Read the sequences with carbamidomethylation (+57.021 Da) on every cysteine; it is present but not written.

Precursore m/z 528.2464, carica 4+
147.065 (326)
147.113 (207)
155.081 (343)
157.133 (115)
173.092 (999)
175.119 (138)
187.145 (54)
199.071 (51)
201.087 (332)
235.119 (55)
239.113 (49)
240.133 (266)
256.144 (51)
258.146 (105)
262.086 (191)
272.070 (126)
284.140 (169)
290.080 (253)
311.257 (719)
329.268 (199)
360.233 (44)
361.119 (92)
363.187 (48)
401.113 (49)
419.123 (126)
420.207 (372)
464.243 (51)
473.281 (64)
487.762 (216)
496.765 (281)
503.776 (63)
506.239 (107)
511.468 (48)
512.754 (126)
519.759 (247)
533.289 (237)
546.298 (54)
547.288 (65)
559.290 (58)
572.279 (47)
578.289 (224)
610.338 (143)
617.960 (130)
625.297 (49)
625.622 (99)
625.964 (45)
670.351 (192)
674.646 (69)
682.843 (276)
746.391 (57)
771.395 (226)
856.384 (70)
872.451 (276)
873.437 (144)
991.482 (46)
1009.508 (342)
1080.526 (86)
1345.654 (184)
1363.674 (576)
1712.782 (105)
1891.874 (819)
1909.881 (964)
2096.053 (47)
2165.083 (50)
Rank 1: AECEEKPWAHTTHLGSEK
Match probability: 99%
Mods: only the fixed ones; Molecular formula: C90H136N26O31S; Calculated mass: 2108.9586 Da; Precursor mass error: -1.0 ppm; Matched intensity: 58%; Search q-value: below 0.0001; Protein: HD domain-containing protein (SMACR_01140, A0A8S8ZQP1); Residues: 211-228; Taxon: Sordaria macrospora; Observed mass: 2108.956 Da; Residues the ladder does not order: A1-E2, P7-W8, S16-E17
Marked peaks: 147.113 (y1 +K) | 363.187 (y3 +SE) | 420.207 (y4 +G) | 533.289 (y5 +L) | 670.351 (y6 +H) | 771.395 (y7 +T) | 872.451 (y8 +T) | 1009.508 (y9 +H) | 1080.526 (y10 +A) | 1363.674 (y12 +PW) | 746.391 (y13²⁺ +K) | 1909.881 (y16 +CEE) | 201.087 (b2 +AE) | 361.119 (b3 +C) | 258.146 (y2-H2O) | 991.482 (y9-H2O) | 625.297 (y11-NH3²⁺) | 1345.654 (y12-H2O) | 1891.874 (y16-H2O) | 173.092 (a2) | 239.113 (int(HT)) | 256.144 (int(PW-CO)) | 262.086 (int(EC-CO)) | 272.070 (int(EC-H2O)) | 284.140 (int(PW)) | 290.080 (int(EC)) | 401.113 (int(ECE-H2O)) | 419.123 (int(ECE))

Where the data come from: In terms of species, the sample is from Sordaria macrospora. The protein sample was treated with trypsin for digestion.